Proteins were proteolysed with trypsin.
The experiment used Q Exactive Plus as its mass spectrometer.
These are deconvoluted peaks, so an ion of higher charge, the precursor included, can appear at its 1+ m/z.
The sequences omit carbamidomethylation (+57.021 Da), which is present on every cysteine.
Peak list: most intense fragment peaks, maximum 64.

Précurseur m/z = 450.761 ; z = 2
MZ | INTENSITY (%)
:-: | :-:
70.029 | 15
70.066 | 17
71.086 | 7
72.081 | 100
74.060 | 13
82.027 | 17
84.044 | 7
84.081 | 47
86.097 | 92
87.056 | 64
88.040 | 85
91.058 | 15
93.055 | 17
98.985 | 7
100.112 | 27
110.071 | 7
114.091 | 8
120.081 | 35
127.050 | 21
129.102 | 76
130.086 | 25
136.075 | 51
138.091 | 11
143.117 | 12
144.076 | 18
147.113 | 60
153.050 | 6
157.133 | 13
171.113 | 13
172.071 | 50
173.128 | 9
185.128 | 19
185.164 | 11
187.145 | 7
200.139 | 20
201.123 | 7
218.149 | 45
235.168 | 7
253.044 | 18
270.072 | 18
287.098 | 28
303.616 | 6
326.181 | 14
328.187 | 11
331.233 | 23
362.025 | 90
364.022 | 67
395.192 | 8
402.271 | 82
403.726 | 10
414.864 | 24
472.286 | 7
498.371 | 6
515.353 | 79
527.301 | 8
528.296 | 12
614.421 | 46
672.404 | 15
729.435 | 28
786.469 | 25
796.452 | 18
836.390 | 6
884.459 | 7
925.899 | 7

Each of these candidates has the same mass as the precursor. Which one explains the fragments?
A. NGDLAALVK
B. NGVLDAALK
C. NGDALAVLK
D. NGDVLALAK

D, namely NGDVLALAK. A count of matched b and y ions gives 5 for A, 5 for B, 5 for C and 9 for D.

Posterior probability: 99%
Fragment assignments: 72.081 (V immonium), 86.097 (L/I immonium), 88.040 (D immonium), 402.271 (y4), 515.353 (y5), 129.102 (y1-H2O), 87.056 (a1), 147.113 (y1), 172.071 (b2), 84.081 (K-NH3 immonium), 614.421 (y6), 218.149 (y2), 287.098 (b3), 786.469 (y8), 130.086 (y1-NH3), 331.233 (y3), 200.139 (y2-H2O), 185.128 (int(LA)), 270.072 (b3-NH3), 144.076 (a2), 157.133 (int(LA-CO)), 328.187 (int(DVL)), 201.123 (y2-NH3)